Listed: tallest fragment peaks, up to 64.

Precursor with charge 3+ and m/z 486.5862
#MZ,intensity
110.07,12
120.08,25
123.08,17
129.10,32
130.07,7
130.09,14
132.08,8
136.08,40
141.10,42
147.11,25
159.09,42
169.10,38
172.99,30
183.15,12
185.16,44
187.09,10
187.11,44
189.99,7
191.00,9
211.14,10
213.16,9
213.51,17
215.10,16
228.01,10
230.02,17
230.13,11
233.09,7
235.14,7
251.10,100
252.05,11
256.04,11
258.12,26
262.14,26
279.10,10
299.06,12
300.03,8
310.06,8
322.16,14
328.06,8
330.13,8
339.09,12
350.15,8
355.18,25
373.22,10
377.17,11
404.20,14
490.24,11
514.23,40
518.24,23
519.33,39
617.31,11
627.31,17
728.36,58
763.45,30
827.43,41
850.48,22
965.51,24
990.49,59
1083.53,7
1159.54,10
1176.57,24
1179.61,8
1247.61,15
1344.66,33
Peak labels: 147.11 [y1], 262.14 [y2], 377.17 [y3], 514.23 [y4], 627.31 [y5], 728.36 [y6], 827.43 [y7], 990.49 [y8], 1176.57 [y9], 1247.61 [y10], 1344.66 [y11], 211.14 [b2], 129.10 [y1-H2O], 130.09 [y1-NH3], 1159.54 [y9-NH3], 183.15 [a2], 355.18 [int. PAW], 518.24 [int. PAWY], 617.31 [int. PAWYV], 110.07 [imm H], 136.08 [imm Y], 159.09 [imm W]
Peptide call: IPAWYVTLHDDK
Posterior probability: 0.99
Competing matches: none
Molecular formula: C69H100N16O19; Calculated mass: 1456.7351 Da; Precursor mass error: +1.2 ppm; Explained intensity: 43%; Bonds covered: 11 of 11; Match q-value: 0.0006; Observed mass: 1456.737 Da; Order taken from the database: none

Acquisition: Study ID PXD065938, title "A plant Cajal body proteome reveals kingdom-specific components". The sample was prepared from Nicotiana benthamiana. enzyme=trypsin. The software merged each recognised isotope cluster into one peak at charge 1.